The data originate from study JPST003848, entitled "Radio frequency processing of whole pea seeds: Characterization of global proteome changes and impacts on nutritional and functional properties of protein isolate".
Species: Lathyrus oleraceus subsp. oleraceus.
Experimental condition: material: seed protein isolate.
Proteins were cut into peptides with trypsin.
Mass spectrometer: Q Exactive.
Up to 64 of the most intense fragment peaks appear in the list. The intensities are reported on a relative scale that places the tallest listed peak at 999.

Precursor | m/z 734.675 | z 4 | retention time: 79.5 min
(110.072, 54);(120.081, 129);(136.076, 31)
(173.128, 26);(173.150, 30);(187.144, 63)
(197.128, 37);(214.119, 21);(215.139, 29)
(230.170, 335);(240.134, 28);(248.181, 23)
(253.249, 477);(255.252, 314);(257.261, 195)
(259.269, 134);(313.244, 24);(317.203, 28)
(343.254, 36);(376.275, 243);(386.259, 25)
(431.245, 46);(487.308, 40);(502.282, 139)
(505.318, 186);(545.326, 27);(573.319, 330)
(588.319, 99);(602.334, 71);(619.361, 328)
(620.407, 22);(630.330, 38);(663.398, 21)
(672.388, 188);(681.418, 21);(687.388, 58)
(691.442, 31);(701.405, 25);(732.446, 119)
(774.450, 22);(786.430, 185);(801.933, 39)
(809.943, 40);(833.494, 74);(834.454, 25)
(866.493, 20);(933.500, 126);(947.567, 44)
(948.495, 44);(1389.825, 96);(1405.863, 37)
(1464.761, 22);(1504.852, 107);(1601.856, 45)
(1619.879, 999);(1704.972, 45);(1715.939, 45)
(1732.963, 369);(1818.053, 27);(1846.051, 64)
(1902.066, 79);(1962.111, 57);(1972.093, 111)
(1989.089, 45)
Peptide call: [+229.1629]-SNAAVNFVK[+229.1629]DDLIGSLTLNEK[+229.1629] (prob. 99%)
Modifications: a TMT 6/10/11-plex tag on the N-terminus, a TMT 6/10/11-plex tag on K9 and a TMT 6/10/11-plex tag on K21
Elemental formula: C122[13C]12H222N29[15N]3O40
Monoisotopic mass: 2934.6635 Da
Explained intensity: 71%
Cleavages seen: 17 of 20
Protein: Outer plastidial membrane protein porin (POR1, P42054)
Position in protein: 158-178
Protein's organism: Pisum sativum
Precursor neutral mass: 2934.671 Da
Ions assigned:
(110.072, 54) ?;(120.081, 129) Imm-F;(136.076, 31) ?
(173.128, 26) ?;(173.150, 30) ?;(187.144, 63) int LT-CO
(197.128, 37) int LT-H2O;(214.119, 21) int VN;(215.139, 29) int LT
(230.170, 335) intact tag;(240.134, 28) ?;(248.181, 23) ?
(253.249, 477) ?;(255.252, 314) ?;(257.261, 195) ?
(259.269, 134) ?;(313.244, 24) ?;(317.203, 28) b1
(343.254, 36) ?;(376.275, 243) y1;(386.259, 25) ?
(431.245, 46) b2;(487.308, 40) y2-H2O;(502.282, 139) b3
(505.318, 186) y2;(545.326, 27) a4;(573.319, 330) b4
(588.319, 99) int K[+229.1629]DD;(602.334, 71) y3-NH3;(619.361, 328) y3
(620.407, 22) ?;(630.330, 38) ?;(663.398, 21) ?
(672.388, 188) b5;(681.418, 21) ?;(687.388, 58) int VK[+229.1629]DD
(691.442, 31) ?;(701.405, 25) int K[+229.1629]DDL;(732.446, 119) y4
(774.450, 22) ?;(786.430, 185) b6;(801.933, 39) b11-NH3 2+
(809.943, 40) ?;(833.494, 74) y5;(834.454, 25) ?
(866.493, 20) ?;(933.500, 126) b7;(947.567, 44) ?
(948.495, 44) ?;(1389.825, 96) b9;(1405.863, 37) ?
(1464.761, 22) ?;(1504.852, 107) b10;(1601.856, 45) b11-H2O
(1619.879, 999) b11;(1704.972, 45) a12;(1715.939, 45) b12-NH3
(1732.963, 369) b12;(1818.053, 27) a13;(1846.051, 64) b13
(1902.066, 79) ?;(1962.111, 57) ?;(1972.093, 111) b15-H2O
(1989.089, 45) ?